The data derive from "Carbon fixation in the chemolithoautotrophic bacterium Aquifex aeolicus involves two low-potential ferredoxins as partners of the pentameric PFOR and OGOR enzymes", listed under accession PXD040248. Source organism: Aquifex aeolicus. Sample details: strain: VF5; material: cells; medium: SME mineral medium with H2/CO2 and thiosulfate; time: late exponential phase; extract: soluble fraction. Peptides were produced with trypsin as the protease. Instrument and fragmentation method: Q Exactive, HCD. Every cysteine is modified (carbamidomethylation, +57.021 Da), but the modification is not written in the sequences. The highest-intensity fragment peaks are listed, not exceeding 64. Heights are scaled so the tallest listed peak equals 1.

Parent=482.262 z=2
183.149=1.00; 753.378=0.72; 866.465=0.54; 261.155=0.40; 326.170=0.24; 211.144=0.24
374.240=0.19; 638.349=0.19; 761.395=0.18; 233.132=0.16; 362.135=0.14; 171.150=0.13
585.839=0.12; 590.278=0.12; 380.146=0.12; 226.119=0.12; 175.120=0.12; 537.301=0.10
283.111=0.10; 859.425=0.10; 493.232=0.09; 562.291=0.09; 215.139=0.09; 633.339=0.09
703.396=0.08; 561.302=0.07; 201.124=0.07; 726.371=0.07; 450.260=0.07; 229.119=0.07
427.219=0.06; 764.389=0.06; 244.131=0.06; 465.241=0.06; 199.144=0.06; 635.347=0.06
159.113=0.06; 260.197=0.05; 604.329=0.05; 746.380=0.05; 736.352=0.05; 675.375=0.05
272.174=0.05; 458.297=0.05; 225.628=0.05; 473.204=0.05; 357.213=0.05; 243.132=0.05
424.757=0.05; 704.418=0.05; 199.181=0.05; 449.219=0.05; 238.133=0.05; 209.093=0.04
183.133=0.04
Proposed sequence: PLDTYLNK [99%]
Mods: none | Molecular formula: C44H70N10O14 | Matched intensity: 64% | Bond coverage: 6 of 7 | Protein match: Acetyl-CoA carboxylase biotin carboxylase subunit (accC, A0A7C5L4H4) | Protein positions: 55-62 | Species: Aquifex aeolicus | Residues the ladder does not order: N7-K8
Assignments:
261.155 y2
374.240 y3
537.301 y4
638.349 y5
753.378 y6
866.465 y7
211.144 b2
326.170 b3
427.219 b4
590.278 b5
244.131 y2-NH3
357.213 y3-NH3
736.352 y6-NH3
183.149 a2
562.291 a5
201.124 internal LD-CO
229.119 internal LD
362.135 internal DTY-H2O
380.146 internal DTY
493.232 internal LDTY